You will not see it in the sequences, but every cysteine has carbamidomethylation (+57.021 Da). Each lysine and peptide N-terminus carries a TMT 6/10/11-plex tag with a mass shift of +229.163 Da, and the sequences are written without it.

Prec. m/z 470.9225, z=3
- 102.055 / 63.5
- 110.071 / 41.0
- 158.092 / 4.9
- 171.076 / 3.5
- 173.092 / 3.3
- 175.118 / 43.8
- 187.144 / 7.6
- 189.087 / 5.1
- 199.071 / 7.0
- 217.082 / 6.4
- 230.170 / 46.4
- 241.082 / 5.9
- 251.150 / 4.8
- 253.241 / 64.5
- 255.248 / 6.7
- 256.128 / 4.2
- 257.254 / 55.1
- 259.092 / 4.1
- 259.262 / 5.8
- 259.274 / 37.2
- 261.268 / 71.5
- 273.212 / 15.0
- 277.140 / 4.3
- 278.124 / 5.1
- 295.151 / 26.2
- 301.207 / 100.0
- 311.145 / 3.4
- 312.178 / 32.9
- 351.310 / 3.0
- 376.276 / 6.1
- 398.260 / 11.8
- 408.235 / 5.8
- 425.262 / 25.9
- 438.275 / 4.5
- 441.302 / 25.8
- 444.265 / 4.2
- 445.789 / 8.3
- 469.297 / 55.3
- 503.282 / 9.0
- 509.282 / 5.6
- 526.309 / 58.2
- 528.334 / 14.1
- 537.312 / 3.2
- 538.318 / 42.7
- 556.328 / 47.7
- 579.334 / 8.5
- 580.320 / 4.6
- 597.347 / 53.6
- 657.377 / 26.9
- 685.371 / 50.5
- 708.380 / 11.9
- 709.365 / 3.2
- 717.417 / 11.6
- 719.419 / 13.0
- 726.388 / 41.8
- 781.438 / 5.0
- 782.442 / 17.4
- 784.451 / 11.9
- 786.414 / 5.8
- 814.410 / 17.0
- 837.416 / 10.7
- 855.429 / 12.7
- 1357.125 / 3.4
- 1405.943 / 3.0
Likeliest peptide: APASEEATIHR
Chance of being right: 99%
Runners-up: none
Mods: only the fixed ones; Precursor mass error: -0.6 ppm; Explained intensity: 72%; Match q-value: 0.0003; From protein: Small ribosomal subunit protein uS10 (MGAL_10B003180, A0A8B6BRL7); Residues whose order the peaks leave open: none
Assigned peaks:
175.118,y1
312.178,y2
425.262,y3
526.309,y4
597.347,y5
726.388,y6
855.429,y7
301.207,b1
398.260,b2
469.297,b3
556.328,b4
685.371,b5
814.410,b6
158.092,y1-NH3
295.151,y2-NH3
408.235,y3-NH3
509.282,y4-NH3
579.334,y5-H2O
580.320,y5-NH3
708.380,y6-H2O
709.365,y6-NH3
837.416,y7-H2O
538.318,b4-H2O
273.212,a1
441.302,a3
528.334,a4
657.377,a5
786.414,a6
173.092,int(AT)
189.087,int(SE-CO)
199.071,int(SE-H2O)
217.082,int(SE)
241.082,int(EE-H2O)
251.150,int(IH)
256.128,int(PAS)
259.092,int(EE)
102.055,imm E
110.071,imm H
230.170,cleaved tag

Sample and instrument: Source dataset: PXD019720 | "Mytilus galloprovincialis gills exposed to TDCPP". Sample from Mytilus galloprovincialis. Sample conditions: run type: fraction series; material: gills; mixed conditions: control, solvent control (acetone) and TDCPP 10 µg/L at 7 and 28 days; extract: high pH reversed-phase peptide fraction; fraction: fraction 4. Digestion enzyme: trypsin. Mass spectrometer used: LTQ Orbitrap Elite.